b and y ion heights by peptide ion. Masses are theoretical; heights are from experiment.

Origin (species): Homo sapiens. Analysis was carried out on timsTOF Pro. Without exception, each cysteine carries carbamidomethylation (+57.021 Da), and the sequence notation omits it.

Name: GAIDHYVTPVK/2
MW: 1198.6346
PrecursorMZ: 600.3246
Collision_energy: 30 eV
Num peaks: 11
343.23 666 y3
444.28 601 y4
494.24 666 b5
543.35 999 y5
657.30 520 b6
706.41 203 y6
756.37 374 b7
843.47 707 y7
857.42 918 b8
958.50 292 y8
1053.54 195 b10

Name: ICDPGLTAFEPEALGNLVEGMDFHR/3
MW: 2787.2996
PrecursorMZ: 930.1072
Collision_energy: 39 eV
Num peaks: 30
274.12 519 b2
312.18 837 y2
389.15 875 b3
459.25 674 y3
495.73 349 y8++
543.22 519 b5
574.27 488 y4
609.29 674 y10++
637.80 829 y11++
656.31 325 b6
694.34 983 y12++
705.31 186 y5
729.86 844 y13++
757.35 465 b7
762.34 248 y6
828.39 232 b8
842.91 921 y15++
891.38 163 y7
907.43 720 y16++
975.46 441 b9
980.96 960 y17++
990.45 256 y8
1016.48 921 y18++
1067.01 999 y19++
1104.50 550 b10
1152.06 310 y21++
1200.59 899 y22++
1201.56 945 b11
1258.10 488 y23++
1274.59 519 y11

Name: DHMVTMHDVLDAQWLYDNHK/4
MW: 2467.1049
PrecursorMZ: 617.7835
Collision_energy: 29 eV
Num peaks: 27
253.09 500 b2
284.17 552 y2
338.66 624 y5++
384.13 399 b3
395.20 524 y6++
398.21 294 y3
426.68 600 b7++
483.20 294 b4
484.19 890 b8++
488.24 451 y7++
513.24 519 y4
533.73 999 b9++
552.27 326 y8++
584.25 467 b5
590.27 354 b10++
645.30 395 y10++
647.78 379 b11++
676.30 677 y5
683.30 846 b12++
715.29 475 b6
747.33 210 b13++
789.39 302 y6
808.89 427 y13++
840.37 483 b14++
975.47 516 y7
978.44 359 b16++
1066.44 218 b9

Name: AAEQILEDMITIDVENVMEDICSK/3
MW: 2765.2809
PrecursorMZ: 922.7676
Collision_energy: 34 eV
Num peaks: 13
394.18 704 y3
513.27 802 b5
548.24 885 y9++
622.29 575 y5
626.35 265 b6
751.33 325 y6
755.39 386 b7
776.36 999 y13++
882.37 416 y7
981.44 674 y8
1001.46 166 b9
1114.54 288 b10
1224.52 356 y10

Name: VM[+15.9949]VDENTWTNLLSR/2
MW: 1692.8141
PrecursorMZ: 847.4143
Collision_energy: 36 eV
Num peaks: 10
247.11 999 b2
262.15 571 y2
346.18 222 b3
590.25 73 b5
602.36 199 y5
703.41 176 y6
704.29 216 b6
805.34 133 b7
889.49 292 y7
1348.65 90 y11

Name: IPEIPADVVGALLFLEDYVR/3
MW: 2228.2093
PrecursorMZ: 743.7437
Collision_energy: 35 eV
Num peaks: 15
340.19 45 b3
437.25 49 y3
550.32 412 b5
552.28 582 y4
681.32 564 y5
736.39 211 b7
794.40 999 y6
835.46 524 b8
941.47 363 y7
991.55 273 b10
1054.56 318 y8
1062.58 309 b11
1167.64 166 y9
1175.67 403 b12
1295.70 300 y11

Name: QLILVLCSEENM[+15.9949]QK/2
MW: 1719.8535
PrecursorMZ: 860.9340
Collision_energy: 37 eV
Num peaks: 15
275.17 999 y2
355.23 896 b3
422.21 607 y3
468.32 562 b4
536.25 348 y4
567.39 303 b5
680.47 607 b6
794.33 570 y6
840.50 762 b7
881.37 340 y7
927.53 422 b8
1041.40 792 y8
1154.48 215 y9
1253.55 710 y10
1366.63 74 y11

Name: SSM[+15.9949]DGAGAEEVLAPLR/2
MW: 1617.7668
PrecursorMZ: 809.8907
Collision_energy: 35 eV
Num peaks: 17
385.26 989 y3
437.13 495 b4
456.29 623 y4
494.16 594 b5
565.19 524 b6
569.38 386 y5
622.21 504 b7
668.45 999 y6
693.25 514 b8
797.49 623 y7
822.29 860 b9
926.53 959 y8
997.57 564 y9
1054.59 811 y10
1125.63 682 y11
1163.49 613 b12
1182.65 267 y12

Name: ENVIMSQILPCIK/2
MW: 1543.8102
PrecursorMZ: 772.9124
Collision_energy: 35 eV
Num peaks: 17
244.09 649 b2
343.16 999 b3
420.23 288 y3
456.25 451 b4
517.28 429 y4
587.29 429 b5
630.36 666 y5
674.32 683 b6
743.45 435 y6
802.38 700 b7
871.51 169 y7
915.46 378 b8
958.54 474 y8
1028.54 412 b9
1089.58 181 y9
1202.66 310 y10
1301.73 435 y11

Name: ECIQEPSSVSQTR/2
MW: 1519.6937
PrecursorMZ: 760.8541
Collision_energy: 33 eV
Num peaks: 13
290.08 381 b2
403.16 259 b3
491.26 633 y4
531.22 252 b4
590.33 240 y5
660.27 377 b5
677.36 403 y6
764.39 274 y7
861.44 999 y8
990.49 170 y9
1030.45 270 b9
1118.54 278 y10
1231.63 189 y11

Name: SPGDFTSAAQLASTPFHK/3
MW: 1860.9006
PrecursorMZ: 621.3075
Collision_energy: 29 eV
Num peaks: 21
242.11 514 b3
284.17 595 y2
431.24 735 y3
450.75 940 y8++
528.29 624 y4
550.30 859 y10++
605.26 551 b6
629.33 654 y12++
629.34 441 y5
679.86 999 y13++
692.29 213 b7
716.37 654 y6
753.39 735 y14++
763.33 367 b8
787.41 918 y7
810.90 800 y15++
834.36 500 b9
839.42 375 y16++
900.49 698 y8
962.42 970 b10
1028.55 507 y9

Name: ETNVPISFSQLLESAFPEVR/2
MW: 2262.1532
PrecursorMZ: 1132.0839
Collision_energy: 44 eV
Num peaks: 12
345.14 402 b3
444.21 435 b4
500.28 421 y4
647.35 356 y5
654.35 273 b6
718.39 296 y6
805.42 264 y7
934.46 999 y8
975.48 130 b9
1047.55 51 y9
1216.62 375 b11
1375.72 375 y12

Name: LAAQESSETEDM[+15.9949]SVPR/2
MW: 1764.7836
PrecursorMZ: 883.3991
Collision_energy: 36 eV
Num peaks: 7
384.22 999 b4
600.30 586 b6
687.33 817 b7
816.37 269 b8
950.42 403 y8
1079.47 605 y9
1382.57 624 y12

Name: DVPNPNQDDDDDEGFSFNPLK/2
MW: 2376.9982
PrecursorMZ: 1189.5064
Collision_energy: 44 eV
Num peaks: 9
312.16 580 b3
426.20 440 b4
471.29 999 y4
618.36 644 y5
705.39 387 y6
852.46 709 y7
1038.53 247 y9
1153.55 709 y10
1613.66 97 y14